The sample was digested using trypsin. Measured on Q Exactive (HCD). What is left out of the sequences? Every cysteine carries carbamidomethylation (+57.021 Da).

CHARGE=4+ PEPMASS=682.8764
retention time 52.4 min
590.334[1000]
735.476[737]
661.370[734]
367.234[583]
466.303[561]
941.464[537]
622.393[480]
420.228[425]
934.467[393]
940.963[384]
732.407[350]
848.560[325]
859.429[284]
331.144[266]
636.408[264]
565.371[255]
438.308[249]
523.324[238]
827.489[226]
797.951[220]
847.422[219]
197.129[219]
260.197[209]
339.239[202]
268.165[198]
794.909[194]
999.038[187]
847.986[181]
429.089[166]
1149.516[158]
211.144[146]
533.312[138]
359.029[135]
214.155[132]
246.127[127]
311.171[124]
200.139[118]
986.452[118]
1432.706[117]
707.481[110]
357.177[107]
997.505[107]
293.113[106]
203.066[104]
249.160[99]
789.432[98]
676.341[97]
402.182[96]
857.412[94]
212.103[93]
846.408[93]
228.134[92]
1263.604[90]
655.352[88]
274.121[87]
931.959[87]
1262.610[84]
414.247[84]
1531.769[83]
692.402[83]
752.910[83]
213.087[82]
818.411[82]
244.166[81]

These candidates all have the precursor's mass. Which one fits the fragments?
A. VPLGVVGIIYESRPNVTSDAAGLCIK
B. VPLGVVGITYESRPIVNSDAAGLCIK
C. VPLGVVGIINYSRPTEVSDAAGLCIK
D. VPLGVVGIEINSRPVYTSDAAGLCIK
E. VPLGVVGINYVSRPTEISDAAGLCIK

Option A. b and y ions that find a matching peak: 21 for A, 16 for B, 19 for C, 16 for D and 16 for E.

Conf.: very high, 98%
Peak labels: 197.13 = b2 | 203.07 = SD internal | 211.14 = PL internal | 212.10 = PN internal | 246.13 = LC-CO internal | 260.20 = y2 | 268.17 = PLG internal | 274.12 = LC internal | 293.11 = YE internal | 311.17 = PNV internal | 331.14 = GLC internal | 339.24 = a4 | 367.23 = b4 | 402.18 = AGLC internal | 420.23 = y3 | 438.31 = a5 | 466.30 = b5 | 523.32 = PLGVVG internal | 533.31 = y4 | 565.37 = b6 | 590.33 = y5 | 622.39 = b7 | 661.37 = y6 | 692.40 = b13++ | 707.48 = a8 | 732.41 = y7 | 735.48 = b8 | 789.43 = b15-NH3++ | 794.91 = y15++ | 797.95 = b15++ | 848.56 = b9 | 859.43 = y16++ | 931.96 = y17-H2O++ | 934.47 = y9 | 940.96 = y17++ | 941.46 = y17++ isotope | 997.51 = y18++ | 999.04 = b19++